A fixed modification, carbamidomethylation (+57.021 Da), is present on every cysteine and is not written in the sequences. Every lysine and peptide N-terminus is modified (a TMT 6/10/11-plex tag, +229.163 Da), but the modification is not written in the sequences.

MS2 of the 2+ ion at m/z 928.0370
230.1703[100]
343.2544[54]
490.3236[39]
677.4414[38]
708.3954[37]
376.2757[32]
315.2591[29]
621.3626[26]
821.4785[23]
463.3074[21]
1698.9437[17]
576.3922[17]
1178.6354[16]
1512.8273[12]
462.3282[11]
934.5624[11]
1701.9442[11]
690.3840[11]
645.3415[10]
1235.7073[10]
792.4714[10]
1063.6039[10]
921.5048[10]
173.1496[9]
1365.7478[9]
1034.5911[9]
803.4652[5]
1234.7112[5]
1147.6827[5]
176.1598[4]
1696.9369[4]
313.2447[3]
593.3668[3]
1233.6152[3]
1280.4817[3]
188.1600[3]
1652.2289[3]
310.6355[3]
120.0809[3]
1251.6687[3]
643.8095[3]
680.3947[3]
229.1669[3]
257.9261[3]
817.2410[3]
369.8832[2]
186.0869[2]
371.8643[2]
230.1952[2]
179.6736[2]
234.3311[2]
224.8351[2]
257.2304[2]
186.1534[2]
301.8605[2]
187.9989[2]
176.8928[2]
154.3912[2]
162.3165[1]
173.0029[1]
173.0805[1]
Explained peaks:
376.28: y1 +K
463.31: y2 +S
576.39: y3 +L
677.44: y4 +T
792.47: y5 +D
921.50: y6 +E
1034.59: y7 +L
1147.68: y8 +L
1234.71: y9 +S
1365.75: y10 +M
1512.83: y11 +F
343.25: b1 +L
490.32: b2 +F
621.36: b3 +M
708.40: b4 +S
821.48: b5 +L
934.56: b6 +L
1063.60: b7 +E
1178.64: b8 +D
690.38: b4-H2O
803.47: b5-H2O
315.26: a1
462.33: a2
593.37: a3
120.08: immonium F
230.17: whole tag
First choice: LFMSLLEDTLSK (99%)
Modified residues: only the fixed ones
Formula: C79[13C]8H145N15[15N]2O24S
Precursor mass error: +0.9 ppm
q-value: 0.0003
Measured neutral mass: 1854.059 Da

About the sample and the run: The material is from Homo sapiens. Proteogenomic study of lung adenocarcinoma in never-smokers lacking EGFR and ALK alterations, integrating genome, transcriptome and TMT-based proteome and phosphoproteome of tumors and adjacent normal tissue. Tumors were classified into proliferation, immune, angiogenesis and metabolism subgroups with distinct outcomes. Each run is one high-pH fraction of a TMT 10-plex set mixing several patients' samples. Experimental condition: material: lung tissue; clinical group: never-smoker lung adenocarcinoma without EGFR or ALK alteration; extract: tryptic peptides, high-pH reversed-phase fraction, global proteome; fraction: 5. Digestion: trypsin. MS/MS on Q Exactive, fragmentation by HCD.